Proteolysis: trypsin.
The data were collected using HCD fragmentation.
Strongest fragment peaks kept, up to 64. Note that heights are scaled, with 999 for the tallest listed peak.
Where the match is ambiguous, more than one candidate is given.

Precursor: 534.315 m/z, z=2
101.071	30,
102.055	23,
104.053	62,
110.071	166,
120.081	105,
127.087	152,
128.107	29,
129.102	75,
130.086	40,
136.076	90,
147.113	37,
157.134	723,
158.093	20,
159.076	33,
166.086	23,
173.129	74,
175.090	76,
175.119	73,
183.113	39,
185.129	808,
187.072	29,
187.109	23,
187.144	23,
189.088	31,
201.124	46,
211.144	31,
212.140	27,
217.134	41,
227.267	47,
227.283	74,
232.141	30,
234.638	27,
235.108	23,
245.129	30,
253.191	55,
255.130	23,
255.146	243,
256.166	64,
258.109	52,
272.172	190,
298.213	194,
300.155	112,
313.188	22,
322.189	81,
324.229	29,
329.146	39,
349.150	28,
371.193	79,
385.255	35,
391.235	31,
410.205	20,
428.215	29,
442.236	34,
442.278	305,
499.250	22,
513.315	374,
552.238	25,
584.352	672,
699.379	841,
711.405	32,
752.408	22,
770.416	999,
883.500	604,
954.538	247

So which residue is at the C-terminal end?
It is arginine (R).

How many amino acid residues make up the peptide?
Number of residues: 11.

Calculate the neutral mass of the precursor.
Mass (neutral) 1066.615 Da, computed as (m/z − 1.00728) × 2.

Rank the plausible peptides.
LALADAAGLPR
Chance of being right: 99%

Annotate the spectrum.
{"y1": 175.119, "y2": 272.172, "y3": 385.255, "y4": 442.278, "y5": 513.315, "y6": 584.352, "y7": 699.379, "y8": 770.416, "y9": 883.500, "y10": 954.538, "b2": 185.129, "b3": 298.213, "y1-NH3": 158.093, "y2-NH3": 255.146, "y8-H2O": 752.408, "a2": 157.134, "int. AD-CO": 159.076, "int. AD": 187.072, "int. LP": 211.144, "int. ALA": 256.166, "int. ADA": 258.109, "int. LAD": 300.155, "int. AAGL": 313.188, "int. ADAA": 329.146, "int. ALAD": 371.193}

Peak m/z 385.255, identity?
m/z 385.255 is y3: the last 3 residues (LPR), charge 1+.

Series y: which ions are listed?
y1, y2, y3, y4, y5, y6, y7, y8, y9 and y10.

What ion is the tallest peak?
m/z 770.416 represents y8, namely the last 8 residues (ADAAGLPR), charge 1+.

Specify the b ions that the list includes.
b2 and b3.